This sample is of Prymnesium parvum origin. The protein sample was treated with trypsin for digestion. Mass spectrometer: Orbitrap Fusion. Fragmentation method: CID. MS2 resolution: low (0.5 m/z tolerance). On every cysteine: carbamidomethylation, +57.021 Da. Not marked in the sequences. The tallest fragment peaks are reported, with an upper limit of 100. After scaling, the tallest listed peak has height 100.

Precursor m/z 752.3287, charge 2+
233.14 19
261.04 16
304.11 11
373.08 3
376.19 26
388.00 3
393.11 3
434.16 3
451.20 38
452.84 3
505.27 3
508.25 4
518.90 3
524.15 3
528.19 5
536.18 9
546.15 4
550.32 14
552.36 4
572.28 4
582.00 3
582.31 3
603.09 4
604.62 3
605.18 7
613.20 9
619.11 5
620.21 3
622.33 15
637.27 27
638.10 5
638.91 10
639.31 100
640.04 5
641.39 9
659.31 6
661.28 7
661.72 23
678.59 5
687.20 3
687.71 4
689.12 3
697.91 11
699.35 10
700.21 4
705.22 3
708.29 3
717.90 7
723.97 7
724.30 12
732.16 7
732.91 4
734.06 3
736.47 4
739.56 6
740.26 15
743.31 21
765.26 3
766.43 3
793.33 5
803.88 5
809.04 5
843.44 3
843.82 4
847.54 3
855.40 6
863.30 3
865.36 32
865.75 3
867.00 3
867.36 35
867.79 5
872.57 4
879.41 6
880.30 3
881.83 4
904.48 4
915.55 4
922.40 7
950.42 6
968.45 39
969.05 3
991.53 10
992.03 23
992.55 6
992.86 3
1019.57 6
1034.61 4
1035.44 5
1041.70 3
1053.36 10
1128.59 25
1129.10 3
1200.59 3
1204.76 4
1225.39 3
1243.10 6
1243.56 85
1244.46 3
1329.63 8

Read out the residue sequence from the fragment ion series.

From precursor m/z 752.3287 and charge 2+, the neutral mass comes to 1502.643 Da.

From a start of water plus a proton (19.018), the y ions read from the C-terminal end:
y2 304.11: +285.09 = a gap that could be E + R, or V + W
y3 451.20: +147.09 = F
y4 582.31: +131.11 = M
y5 639.31: +57.00 = G
y7 867.36: +228.05 = a gap that could be D + L/I, or E + V, or M + P, or N + N
y8 968.45: +101.09 = T
y9 1128.59: +160.14 = C(+57.02)
y10 1243.56: +114.97 = D
Intact peptide (MH+) less the final y ion: 260.09 = a gap that could be E + M, or F + L/I, or L/I + M(+15.99), or P + Y

The b ladder begins at 1.007 (a proton) and is read from the N-terminus:
b2 261.04: +260.03 = a gap that could be E + M, or F + L/I, or L/I + M(+15.99), or P + Y
b3 376.19: +115.15 = D
b4 536.18: +159.99 = C(+57.02)
b5 637.27: +101.09 = T
b7 865.36: +228.09 = a gap that could be D + L/I, or E + V, or M + P, or N + N
b8 922.40: +57.04 = G
b9 1053.36: +130.96 = M
b10 1200.59: +147.23 = F
b11 1329.63: +129.04 = E
Remaining mass between the last b ion and MH+ - H2O: 156.01 = R

Putting the steps together: <gap 260.03>DCT<gap 228.09>GMFER. This is not a full sequence.

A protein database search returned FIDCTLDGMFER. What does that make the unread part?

Gap 260.03 -> FI (260.152)
Gap 228.09 -> LD (228.111)
Total: 1502.653 Da calculated, 1502.643 Da from the precursor.

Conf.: high, 99%
Annotation: 233.14 a2; 261.04 b2; 304.11 y2; 376.19 b3; 451.20 y3; 508.25 a4; 536.18 b4; 582.31 y4; 613.20 y10-H2O++; 622.33 y10++ or y5-NH3; 637.27 b5; 638.10 b5 isotope; 639.31 y5; 743.31 prec-H2O++; 865.36 b7; 867.36 y7; 922.40 b8; 950.42 y8-H2O; 968.45 y8; 1035.44 b9-H2O; 1053.36 b9; 1128.59 y9; 1200.59 b10; 1225.39 y10-H2O; 1243.56 y10; 1244.46 y10 isotope; 1329.63 b11